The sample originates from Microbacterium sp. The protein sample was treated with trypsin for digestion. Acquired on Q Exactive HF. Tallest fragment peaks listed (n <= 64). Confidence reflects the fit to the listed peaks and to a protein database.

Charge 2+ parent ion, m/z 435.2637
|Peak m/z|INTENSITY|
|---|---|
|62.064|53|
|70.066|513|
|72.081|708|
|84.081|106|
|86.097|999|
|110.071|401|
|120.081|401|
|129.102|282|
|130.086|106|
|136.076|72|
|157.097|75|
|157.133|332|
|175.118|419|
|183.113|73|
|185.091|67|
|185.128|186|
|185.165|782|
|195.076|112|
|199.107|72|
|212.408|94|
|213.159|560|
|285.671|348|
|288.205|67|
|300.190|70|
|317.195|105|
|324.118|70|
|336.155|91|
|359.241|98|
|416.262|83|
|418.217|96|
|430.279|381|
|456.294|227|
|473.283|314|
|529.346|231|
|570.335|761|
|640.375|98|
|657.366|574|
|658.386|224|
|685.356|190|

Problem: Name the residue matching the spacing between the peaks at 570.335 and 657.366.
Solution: It works out to 87.031, which fits serine (S) (residue mass 87.032).

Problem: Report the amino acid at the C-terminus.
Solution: R, arginine.

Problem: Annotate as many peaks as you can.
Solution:
175.118  y1 +R
317.195  y3 +AA
416.262  y4 +V
473.283  y5 +G
570.335  y6 +P
285.671  y6^2
657.366  y7 +S
213.159  b2 +VL
300.190  b3 +S
185.165  a2
129.102  GV-CO internal
157.097  GV internal
185.091  SP internal
70.066  immonium P
72.081  immonium V
86.097  immonium L/I

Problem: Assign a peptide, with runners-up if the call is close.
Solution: {"VLSPGVAAR": "firm, 99%"}
Likely co-fragmented peptide: NPEVAAIR (2+, m/z 435.25): y2 288.205, y3 359.241, y4 430.279, y5 529.346, y6 658.386